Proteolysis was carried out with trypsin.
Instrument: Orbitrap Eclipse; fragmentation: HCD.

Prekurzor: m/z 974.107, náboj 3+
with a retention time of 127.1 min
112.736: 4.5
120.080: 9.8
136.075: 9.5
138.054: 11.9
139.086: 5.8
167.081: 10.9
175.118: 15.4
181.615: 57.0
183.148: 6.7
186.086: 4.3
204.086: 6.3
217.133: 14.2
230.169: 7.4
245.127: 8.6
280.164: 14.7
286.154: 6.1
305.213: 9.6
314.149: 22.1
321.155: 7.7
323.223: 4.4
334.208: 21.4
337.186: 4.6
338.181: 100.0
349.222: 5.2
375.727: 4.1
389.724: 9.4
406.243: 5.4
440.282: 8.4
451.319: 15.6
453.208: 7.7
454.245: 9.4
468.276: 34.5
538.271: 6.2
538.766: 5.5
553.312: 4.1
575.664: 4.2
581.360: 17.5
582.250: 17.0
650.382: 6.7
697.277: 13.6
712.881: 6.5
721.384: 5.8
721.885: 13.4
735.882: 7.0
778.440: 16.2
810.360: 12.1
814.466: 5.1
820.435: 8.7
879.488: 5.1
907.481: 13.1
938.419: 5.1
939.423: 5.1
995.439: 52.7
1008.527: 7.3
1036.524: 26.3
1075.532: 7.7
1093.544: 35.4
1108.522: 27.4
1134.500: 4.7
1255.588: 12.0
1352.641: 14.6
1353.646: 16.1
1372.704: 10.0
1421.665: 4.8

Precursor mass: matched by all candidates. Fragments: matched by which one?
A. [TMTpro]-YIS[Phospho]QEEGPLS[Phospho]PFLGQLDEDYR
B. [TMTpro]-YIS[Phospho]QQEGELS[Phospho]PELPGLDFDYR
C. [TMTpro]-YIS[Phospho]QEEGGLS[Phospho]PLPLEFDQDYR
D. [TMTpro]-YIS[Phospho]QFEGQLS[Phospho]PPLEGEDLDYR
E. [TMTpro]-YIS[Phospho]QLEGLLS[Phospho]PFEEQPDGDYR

Choice A ([TMTpro]-YIS[Phospho]QEEGPLS[Phospho]PFLGQLDEDYR). Series b and y, matched ions: 14 for A, 5 for B, 6 for C, 6 for D and 5 for E.

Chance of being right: 0.99
What each peak is:
  120.08 imm. F
  136.08 imm. Y
  175.12 y1
  186.09 internal GQ
  217.13 internal PF-CO
  245.13 internal PF
  305.21 whole tag
  321.16 y2-NH3
  338.18 y2
  440.28 a1
  453.21 y3
  468.28 b1
  581.36 b2
  582.25 y4
  650.38 b3-H3PO4
  697.28 y5
  778.44 b4-H3PO4
  810.36 y6
  907.48 b5-H3PO4
  938.42 y7
  939.42 y7 iso1
  995.44 y8
  1036.52 b6-H3PO4
  1093.54 b7-H3PO4
  1108.52 y9
  1134.50 b6
  1255.59 y10
  1352.64 y11
  1353.65 y11 iso1
  1421.67 y12-H3PO4